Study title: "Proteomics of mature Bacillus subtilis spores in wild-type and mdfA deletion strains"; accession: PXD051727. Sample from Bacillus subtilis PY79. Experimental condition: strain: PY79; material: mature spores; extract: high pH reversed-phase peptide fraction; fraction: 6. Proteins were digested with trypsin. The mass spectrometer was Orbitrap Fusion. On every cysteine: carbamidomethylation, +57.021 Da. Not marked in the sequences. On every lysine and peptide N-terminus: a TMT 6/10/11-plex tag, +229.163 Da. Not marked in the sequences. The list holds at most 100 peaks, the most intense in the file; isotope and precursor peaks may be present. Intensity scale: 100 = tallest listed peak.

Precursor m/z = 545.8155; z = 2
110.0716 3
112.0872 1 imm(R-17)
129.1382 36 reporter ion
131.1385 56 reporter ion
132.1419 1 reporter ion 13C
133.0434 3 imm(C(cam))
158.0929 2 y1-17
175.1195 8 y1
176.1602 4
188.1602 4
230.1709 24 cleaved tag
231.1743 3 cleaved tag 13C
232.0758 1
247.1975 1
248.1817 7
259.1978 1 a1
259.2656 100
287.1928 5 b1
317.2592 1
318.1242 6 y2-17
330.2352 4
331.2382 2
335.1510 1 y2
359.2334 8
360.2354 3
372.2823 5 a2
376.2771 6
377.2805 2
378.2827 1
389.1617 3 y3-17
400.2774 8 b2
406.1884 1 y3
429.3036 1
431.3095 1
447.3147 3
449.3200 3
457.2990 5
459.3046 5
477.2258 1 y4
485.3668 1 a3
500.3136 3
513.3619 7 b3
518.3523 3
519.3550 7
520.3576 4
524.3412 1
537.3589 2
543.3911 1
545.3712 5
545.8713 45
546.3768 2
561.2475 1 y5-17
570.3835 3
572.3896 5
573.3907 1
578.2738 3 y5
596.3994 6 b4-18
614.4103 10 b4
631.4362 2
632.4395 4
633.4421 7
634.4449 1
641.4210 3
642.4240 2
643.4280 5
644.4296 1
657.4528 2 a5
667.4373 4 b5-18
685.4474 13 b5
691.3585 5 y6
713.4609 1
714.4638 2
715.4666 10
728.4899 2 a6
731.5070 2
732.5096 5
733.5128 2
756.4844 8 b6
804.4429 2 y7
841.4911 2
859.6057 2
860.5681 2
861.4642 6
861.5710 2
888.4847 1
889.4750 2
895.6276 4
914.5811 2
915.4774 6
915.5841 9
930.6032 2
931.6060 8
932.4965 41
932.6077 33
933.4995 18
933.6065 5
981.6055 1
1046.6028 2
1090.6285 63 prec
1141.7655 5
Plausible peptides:
- GIITAACR	confident
Theoretical neutral mass: 1089.6168 Da
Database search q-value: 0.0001
Taxon: Bacillus subtilis
Neutral mass: 1089.616 Da
Residues the ladder does not order: none